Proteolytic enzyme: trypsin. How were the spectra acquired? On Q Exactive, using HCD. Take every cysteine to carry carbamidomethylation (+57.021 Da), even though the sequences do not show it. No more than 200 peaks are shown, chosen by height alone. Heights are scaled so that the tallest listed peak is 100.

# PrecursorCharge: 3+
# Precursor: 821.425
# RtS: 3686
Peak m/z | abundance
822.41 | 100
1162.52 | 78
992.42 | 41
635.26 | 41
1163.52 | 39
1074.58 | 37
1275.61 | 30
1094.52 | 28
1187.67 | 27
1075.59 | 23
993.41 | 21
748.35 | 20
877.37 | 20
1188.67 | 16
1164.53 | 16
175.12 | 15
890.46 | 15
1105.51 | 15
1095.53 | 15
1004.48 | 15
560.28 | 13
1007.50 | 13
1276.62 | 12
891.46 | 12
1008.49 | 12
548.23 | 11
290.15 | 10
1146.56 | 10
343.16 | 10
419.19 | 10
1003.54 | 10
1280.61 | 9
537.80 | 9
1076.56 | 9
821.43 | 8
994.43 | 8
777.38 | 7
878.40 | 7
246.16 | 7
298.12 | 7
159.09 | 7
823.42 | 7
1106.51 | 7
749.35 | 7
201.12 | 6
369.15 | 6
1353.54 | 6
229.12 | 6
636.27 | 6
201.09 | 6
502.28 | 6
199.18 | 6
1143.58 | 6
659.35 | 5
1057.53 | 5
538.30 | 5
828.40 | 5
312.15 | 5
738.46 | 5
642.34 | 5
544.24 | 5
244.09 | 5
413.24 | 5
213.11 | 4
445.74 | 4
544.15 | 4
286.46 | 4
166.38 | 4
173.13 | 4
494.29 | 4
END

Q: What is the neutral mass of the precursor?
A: A neutral mass of 2461.253 Da follows from (m/z − 1.00728) × 3.

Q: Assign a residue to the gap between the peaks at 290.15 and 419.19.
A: Difference 129.04, in line with glutamate (E) (residue mass 129.04).

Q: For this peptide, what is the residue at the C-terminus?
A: Arginine [R].

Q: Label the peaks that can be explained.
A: 175.12 [y1]; 290.15 [y2]; 419.19 [y3]; 548.23 [y4]; 635.26 [y5]; 748.35 [y6]; 992.42 [y8]; 1105.51 [y9]; 1162.52 [y10]; 1275.61 [y11]; 777.38 [b6]; 890.46 [b7]; 445.74 [b7++]; 1003.54 [b8]; 502.28 [b8++]; 1074.58 [b9]; 537.80 [b9++]; 1187.67 [b10]; 544.24 [y9-H2O++]; 821.43 [parent+++]; 173.13 [internal LS-CO]; 201.12 [internal LS]; 229.12 [internal DI]; 244.09 [internal QD]; 413.24 [internal DIIA]; 538.30 [b9++ M+1]; 636.27 [y5 M+1]; 749.35 [y6 M+1]; 891.46 [b7 M+1]; 993.41 [y8 M+1]; 1075.59 [b9 M+1]; 1106.51 [y9 M+1]; 1163.52 [y10 M+1]; 1164.53 [y10 M+2]; 1188.67 [b10 M+1]; 1276.62 [y11 M+1]

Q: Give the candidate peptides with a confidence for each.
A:
1. YKELQDIIAILGLDELSEEDR | high

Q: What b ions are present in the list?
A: b6, b7, b8, b9 and b10.

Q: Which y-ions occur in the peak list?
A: y1, y2, y3, y4, y5, y6, y8, y9, y10 and y11.

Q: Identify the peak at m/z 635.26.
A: Peak at m/z 635.26, assigned y5: the last 5 residues (SEEDR), charge 1+.

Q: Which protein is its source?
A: ATP synthase subunit beta, chloroplastic (atpB, Q3C1J5, Nicotiana sylvestris), residues 398 to 418 (not unique: other genes encoding it, 1).